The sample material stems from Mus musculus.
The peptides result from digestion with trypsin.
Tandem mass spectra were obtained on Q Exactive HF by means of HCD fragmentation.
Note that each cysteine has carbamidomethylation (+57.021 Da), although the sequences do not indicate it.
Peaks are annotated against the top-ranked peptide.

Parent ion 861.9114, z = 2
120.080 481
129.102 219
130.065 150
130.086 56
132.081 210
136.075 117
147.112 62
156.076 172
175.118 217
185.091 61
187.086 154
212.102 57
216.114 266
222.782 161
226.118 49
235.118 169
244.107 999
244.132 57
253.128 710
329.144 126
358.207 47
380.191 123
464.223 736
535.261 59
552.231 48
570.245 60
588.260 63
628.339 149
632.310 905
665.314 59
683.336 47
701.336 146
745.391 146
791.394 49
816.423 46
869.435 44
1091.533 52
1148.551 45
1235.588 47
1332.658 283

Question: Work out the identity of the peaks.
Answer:
156.076 → y1
253.128 → y2
464.223 → y4
535.261 → y5
632.310 → y6
745.391 → y7
816.423 → y8
1148.551 → y12
1235.588 → y13
1332.658 → y14
244.107 → b2
1091.533 → b11
235.118 → y2-H2O
216.114 → a2
185.091 → int(PS)
212.102 → int(PN)
329.144 → int(PSGS)
380.191 → int(PAPN)
120.080 → imm F

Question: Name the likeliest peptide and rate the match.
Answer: GWFPSGSSTALPAPNPH
ID confidence: near certain, 99%
Alternatives: none found